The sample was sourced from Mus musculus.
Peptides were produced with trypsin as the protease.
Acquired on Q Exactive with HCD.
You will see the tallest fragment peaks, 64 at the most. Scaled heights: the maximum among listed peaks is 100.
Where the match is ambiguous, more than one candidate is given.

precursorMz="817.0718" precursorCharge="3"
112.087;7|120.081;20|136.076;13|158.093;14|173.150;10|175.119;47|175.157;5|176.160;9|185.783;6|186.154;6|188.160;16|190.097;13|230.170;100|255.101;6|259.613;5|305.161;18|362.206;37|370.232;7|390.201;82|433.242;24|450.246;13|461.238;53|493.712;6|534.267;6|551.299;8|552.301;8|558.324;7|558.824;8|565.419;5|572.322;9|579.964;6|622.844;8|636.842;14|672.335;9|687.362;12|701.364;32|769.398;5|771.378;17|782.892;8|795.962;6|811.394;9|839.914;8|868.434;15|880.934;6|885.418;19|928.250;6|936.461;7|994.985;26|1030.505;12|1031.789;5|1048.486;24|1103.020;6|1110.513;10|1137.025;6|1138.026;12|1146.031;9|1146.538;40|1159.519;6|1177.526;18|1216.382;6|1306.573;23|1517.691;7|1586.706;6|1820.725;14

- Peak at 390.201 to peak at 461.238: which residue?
  Observed difference: 71.037. Matching residue: alanine (A). Residue mass: 71.037.

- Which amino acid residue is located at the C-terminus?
  That is arginine (R).

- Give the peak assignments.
  175.12 (y1 +R); 450.25 (y4 +GAF); 551.30 (y5 +T); 771.38 (y7 +GY); 885.42 (y8 +N); 1048.49 (y9 +Y); 1177.53 (y10 +E); 1306.57 (y11 +E); 994.99 (y15++); 1030.51 (y16++ +A); 390.20 (b1 +[+229.1629]-C[+57.0215]); 461.24 (b2 +A); 672.34 (b4 +PN); 572.32 (b6++ +NK[+229.1629]); 636.84 (b7++ +E); 701.36 (b8++ +E); 782.89 (b9++ +Y); 839.91 (b10++ +N); 868.43 (b11++ +G); 158.09 (y1-NH3); 305.16 (y2-NH3); 534.27 (y5-NH3); 1159.52 (y10-H2O); 880.93 (y13-NH3++); 362.21 (a1); 433.24 (a2); 811.39 (parent-NH3+++); 112.09 (R-NH3 immonium); 120.08 (F immonium); 136.08 (Y immonium); 230.17 (cleaved tag)

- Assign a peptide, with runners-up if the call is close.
  [+229.1629]-C[+57.0215]APNNK[+229.1629]EEYNGYTGAFR - very high, 99%

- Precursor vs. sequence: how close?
  +1.5 ppm, based on a calculated m/z of 817.0705.

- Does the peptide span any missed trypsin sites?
  n = 1; after K6.

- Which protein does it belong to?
  Serotransferrin (Tf, Q921I1), residues 526 to 542; the same sequence is also encoded elsewhere (other genes: 1).